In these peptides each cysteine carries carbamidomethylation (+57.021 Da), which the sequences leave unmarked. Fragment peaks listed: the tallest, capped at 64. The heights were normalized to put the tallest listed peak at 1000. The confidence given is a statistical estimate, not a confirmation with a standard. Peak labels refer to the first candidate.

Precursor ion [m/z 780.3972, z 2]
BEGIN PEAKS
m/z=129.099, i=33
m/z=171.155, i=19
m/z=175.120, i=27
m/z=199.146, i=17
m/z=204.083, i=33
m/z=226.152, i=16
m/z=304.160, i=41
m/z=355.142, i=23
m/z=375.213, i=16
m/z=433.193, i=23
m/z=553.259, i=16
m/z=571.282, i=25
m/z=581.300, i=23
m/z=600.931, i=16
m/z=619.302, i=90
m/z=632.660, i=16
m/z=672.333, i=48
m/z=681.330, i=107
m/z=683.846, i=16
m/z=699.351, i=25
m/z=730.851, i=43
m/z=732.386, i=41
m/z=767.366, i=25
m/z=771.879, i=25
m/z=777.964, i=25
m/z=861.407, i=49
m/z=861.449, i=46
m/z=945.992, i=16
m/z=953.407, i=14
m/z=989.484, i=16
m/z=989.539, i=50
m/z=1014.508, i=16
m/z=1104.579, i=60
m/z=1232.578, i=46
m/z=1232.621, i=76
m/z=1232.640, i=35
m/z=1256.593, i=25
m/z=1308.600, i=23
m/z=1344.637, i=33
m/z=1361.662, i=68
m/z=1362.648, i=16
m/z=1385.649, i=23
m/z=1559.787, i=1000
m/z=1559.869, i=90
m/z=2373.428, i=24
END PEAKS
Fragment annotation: 175.120: y1 +R | 304.160: y2 +E | 619.302: y5 +SVE | 732.386: y6 +L | 861.449: y7 +E | 989.539: y8 +K | 1104.579: y9 +D | 1232.621: y10 +Q | 1361.662: y11 +E | 681.330: y11++ | 730.851: y12++ +V | 199.146: b2 +VV | 571.282: b5 +EQD | 1344.637: y11-NH3 | 672.333: y11-H2O++ | 553.259: b5-H2O | 771.879: precursor-NH3++
Match: VVEQDKELSVEER, probability 99%
Modifications: none; Elemental formula: C65H110N18O26; Mass error: -2.6 ppm; Intensity explained: 32%; Cleavages seen: 10 of 12; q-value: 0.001; Precursor neutral mass: 1558.780 Da; Order not shown by the fragments: S9-E11

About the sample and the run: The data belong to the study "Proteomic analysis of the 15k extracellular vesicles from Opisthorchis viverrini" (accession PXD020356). The material is from Opisthorchis viverrini. The proteins had been digested by trypsin. Instrument of acquisition: TripleTOF 6600.